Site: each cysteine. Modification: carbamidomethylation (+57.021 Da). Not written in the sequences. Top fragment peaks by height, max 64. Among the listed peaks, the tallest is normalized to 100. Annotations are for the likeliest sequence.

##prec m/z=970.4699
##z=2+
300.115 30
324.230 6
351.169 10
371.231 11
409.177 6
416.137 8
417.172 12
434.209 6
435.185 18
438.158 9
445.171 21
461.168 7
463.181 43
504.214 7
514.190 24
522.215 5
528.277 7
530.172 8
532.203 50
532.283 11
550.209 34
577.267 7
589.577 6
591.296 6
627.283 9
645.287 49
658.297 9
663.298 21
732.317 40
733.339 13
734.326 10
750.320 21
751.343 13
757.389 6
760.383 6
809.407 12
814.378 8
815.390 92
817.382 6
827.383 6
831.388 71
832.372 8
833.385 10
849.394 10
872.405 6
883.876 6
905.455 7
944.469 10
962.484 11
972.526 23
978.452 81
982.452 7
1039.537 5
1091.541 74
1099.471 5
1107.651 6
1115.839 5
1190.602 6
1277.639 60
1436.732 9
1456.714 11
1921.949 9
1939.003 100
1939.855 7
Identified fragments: [(300.12, "b3"), (435.19, "a4"), (445.17, "b4-H2O"), (463.18, "b4"), (522.22, "a5"), (532.20, "b5-H2O"), (550.21, "b5"), (645.29, "b6-H2O"), (663.30, "b6"), (732.32, "b7-H2O"), (750.32, "b7"), (815.39, "y7"), (831.39, "b8-H2O"), (849.39, "b8"), (944.47, "b9-H2O"), (962.48, "b9"), (978.45, "y8"), (1091.54, "y9"), (1190.60, "y10"), (1277.64, "y11")]
Best match: [Delta:H(2)C(2)]-EGSYSISVLYGEEEVPR (good, 90%)
Mods: an acetaldehyde adduct on the N-terminus | Matched intensity: 61% | Cleavages seen: 8 of 16 | Source protein: Filamin-A (Flna, Q8BTM8) | Taxon: Mus musculus | Neutral mass: 1938.925 Da

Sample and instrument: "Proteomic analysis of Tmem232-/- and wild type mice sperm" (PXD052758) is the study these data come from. The sample was sourced from Mus musculus. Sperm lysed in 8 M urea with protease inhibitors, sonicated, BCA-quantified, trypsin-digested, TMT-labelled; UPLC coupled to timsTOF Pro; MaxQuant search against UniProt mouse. Proteolytic enzyme: trypsin. For these measurements the instrument was timsTOF Pro. Fragment m/z values are singly charged equivalents where a charge could be assigned, and as recorded otherwise.